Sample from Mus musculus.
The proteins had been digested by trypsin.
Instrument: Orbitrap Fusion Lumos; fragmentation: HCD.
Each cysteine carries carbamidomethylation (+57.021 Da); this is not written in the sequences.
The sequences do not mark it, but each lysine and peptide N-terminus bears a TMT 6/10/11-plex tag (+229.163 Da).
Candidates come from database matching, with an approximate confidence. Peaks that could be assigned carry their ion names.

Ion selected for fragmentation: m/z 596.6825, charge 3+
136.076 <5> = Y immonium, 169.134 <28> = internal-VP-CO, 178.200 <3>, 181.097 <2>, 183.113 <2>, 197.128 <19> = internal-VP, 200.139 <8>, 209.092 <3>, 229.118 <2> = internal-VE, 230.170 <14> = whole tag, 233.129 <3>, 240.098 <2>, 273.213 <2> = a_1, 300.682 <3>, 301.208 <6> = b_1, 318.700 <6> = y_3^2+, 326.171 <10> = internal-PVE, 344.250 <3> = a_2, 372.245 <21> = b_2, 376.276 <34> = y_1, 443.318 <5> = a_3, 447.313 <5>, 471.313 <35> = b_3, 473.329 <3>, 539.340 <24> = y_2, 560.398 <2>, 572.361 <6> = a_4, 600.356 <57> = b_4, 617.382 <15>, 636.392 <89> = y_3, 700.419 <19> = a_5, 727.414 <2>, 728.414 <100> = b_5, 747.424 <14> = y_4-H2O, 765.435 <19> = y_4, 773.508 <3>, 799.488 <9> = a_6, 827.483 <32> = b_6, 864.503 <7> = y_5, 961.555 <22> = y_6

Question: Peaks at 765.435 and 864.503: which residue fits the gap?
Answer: Between the peaks lies a gap of 99.068, matching valine (V), for which the residue mass is 99.068.

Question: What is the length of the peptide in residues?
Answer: 12 residues long.

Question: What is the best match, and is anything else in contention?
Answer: AAVEQVPVEPYK
Confidence: 0.99

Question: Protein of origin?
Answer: 2-oxoisovalerate dehydrogenase subunit beta, mitochondrial (Bckdhb, Q6P3A8), residues 244 to 255.

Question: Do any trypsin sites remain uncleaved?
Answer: Missed sites: 0.

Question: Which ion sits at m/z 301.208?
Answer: m/z 301.208 represents b_1, namely the first residue (A), charge 1+.